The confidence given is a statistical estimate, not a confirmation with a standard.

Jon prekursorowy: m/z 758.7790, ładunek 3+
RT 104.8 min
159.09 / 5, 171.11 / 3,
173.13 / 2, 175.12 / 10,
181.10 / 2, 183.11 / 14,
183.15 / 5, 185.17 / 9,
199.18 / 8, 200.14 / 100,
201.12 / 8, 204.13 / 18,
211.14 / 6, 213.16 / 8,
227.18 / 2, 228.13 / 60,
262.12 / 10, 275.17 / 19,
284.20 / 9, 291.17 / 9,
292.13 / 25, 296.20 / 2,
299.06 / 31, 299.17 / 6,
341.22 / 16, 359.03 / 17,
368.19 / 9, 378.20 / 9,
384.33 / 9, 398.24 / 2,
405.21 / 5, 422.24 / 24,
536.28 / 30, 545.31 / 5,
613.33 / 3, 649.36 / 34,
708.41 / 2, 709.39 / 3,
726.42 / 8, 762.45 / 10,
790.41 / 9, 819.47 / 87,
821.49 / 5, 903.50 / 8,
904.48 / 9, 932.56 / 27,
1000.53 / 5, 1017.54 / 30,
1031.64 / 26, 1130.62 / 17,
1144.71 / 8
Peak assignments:
* 171.11 = IG internal
* 173.13 = SI-CO internal
* 183.11 = SI-H2O internal
* 185.17 = IV-CO internal
* 199.18 = II-CO internal
* 200.14 = a2
* 201.12 = SI internal
* 204.13 = y2
* 213.16 = IV internal
* 227.18 = II internal
* 228.13 = b2
* 262.12 = NF internal
* 275.17 = y3
* 284.20 = IIG internal
* 292.13 = YQ internal
* 299.17 = IGQ internal
* 341.22 = b3
* 398.24 = b4
* 405.21 = y4-NH3
* 422.24 = y4
* 536.28 = y5
* 613.33 = b6
* 649.36 = y6
* 708.41 = b7-H2O
* 709.39 = b7-NH3
* 726.42 = b7
* 762.45 = y7
* 819.47 = y8
* 932.56 = y9
* 1017.54 = b9
* 1031.64 = y10
* 1130.62 = b10
* 1144.71 = y11
Proposed peptide: NIIGQSIYQLIVLGILNFAGK
Certainty: confident
Formula: C107H176N26O28
Calculated mass: 2273.3147 Da
Matched intensity: 80%
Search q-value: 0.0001
Precursor neutral mass: 2273.315 Da

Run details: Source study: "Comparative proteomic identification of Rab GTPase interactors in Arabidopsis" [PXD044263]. Sample organism: Arabidopsis thaliana. Sample conditions: strain: Col-0; material: roots; treatment: naphthyl acetic acid; dose: 5 µM; time: 3 days after treatment (17 days growth); medium: 0.3x Murashige and Skoog, 1% sucrose, liquid; extract: anti-GFP co-immunoprecipitation of crosslinked microsomes. The peptides come from proteins digested with trypsin. The spectra were recorded on Q Exactive.